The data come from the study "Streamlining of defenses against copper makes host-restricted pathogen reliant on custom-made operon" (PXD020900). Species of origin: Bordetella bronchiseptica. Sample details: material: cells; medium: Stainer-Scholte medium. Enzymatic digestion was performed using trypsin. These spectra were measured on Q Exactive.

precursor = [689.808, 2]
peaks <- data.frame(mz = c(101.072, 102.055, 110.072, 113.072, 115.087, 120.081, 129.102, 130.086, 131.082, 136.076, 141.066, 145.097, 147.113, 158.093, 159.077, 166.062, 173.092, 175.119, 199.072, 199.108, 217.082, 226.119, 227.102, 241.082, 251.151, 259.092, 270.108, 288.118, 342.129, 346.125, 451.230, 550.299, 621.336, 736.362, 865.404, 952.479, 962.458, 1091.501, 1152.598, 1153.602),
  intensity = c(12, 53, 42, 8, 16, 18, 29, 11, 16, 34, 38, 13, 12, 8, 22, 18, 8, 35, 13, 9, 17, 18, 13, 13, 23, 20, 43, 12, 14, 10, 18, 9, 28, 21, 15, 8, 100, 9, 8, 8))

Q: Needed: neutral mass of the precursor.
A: Neutral mass = 2 × (m/z − 1.00728) = 1377.601 Da.

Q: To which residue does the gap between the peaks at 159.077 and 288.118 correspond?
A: The distance between the peaks is 129.041, which fits the residue mass of glutamate (E), 129.043.

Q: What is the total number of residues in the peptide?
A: The peptide is 12 residues long.

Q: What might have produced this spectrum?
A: ASEEPEDAVFER - 0.99

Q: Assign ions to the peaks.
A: 102.055 Imm-E | 120.081 Imm-F | 131.082 a(2) | 141.066 b(2)-H2O | 158.093 y(1)-NH3 | 159.077 b(2) | 175.119 y(1) | 199.072 internal SE-H2O | 199.108 internal EP-CO | 217.082 internal SE | 227.102 internal EP | 241.082 internal EE-H2O | 259.092 internal EE | 270.108 b(3)-H2O | 288.118 b(3) | 342.129 internal PED | 346.125 internal SEE | 451.230 y(3) | 550.299 y(4) | 621.336 y(5) | 736.362 y(6) | 865.404 y(7) | 962.458 y(8) | 1091.501 y(9)

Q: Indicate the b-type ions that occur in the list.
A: b2 and b3.

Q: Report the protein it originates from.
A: Chemotaxis protein CheA (cheA, A0ABR4REV2), residues 110 to 121.